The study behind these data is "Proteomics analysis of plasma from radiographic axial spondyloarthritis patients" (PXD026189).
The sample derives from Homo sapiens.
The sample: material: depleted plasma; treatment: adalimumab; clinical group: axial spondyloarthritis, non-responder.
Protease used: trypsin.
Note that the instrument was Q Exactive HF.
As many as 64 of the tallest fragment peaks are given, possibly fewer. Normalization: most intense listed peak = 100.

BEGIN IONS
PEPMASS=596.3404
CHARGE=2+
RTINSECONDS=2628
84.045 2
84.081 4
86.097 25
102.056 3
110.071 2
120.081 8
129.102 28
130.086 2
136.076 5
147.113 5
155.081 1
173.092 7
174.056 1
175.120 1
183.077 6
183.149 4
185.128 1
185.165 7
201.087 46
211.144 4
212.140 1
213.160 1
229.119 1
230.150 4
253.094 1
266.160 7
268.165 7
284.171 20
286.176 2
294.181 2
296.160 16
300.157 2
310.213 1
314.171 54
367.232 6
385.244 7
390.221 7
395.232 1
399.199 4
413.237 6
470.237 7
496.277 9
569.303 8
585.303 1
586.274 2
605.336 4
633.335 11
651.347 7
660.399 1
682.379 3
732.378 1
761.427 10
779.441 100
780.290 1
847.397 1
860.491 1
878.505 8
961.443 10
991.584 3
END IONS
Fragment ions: 84.045 Imm-E-H2O, 84.081 Imm-K-NH3, 86.097 Imm-L/I, 102.056 a1, 110.071 Imm-H, 129.102 y1-H2O, 130.086 y1-NH3, 147.113 y1, 173.092 a2, 183.077 b2-H2O, 183.149 int(PL-CO), 185.128 int(AL), 185.165 int(LV-CO), 201.087 b2, 211.144 int(PL), 213.160 int(LV), 253.094 int(DH), 266.160 y2-H2O, 284.171 y2, 286.176 a3, 296.160 b3-H2O, 310.213 int(LVP), 314.171 b3, 385.244 a4, 390.221 y7++, 395.232 b4-H2O, 399.199 y3, 413.237 b4, 470.237 y4, 496.277 int(PLVAD), 569.303 y5, 633.335 int(PLVADH), 682.379 y6, 761.427 y7-H2O, 779.441 y7, 860.491 y8-H2O, 878.505 y8, 991.584 y9
Top candidate: EALVPLVADHK
How sure: near certain
PTMs: none | Formula: C54H90N14O16 | Calculated mass: 1190.6659 Da | Error: +0.3 ppm | Intensity explained: 86% | Bond coverage: 9 of 10 | From protein: Hepatocyte growth factor activator serine protease (HGFAC, Q04756) | Protein's organism: Homo sapiens | Order not fixed by the main ion series: E1-A2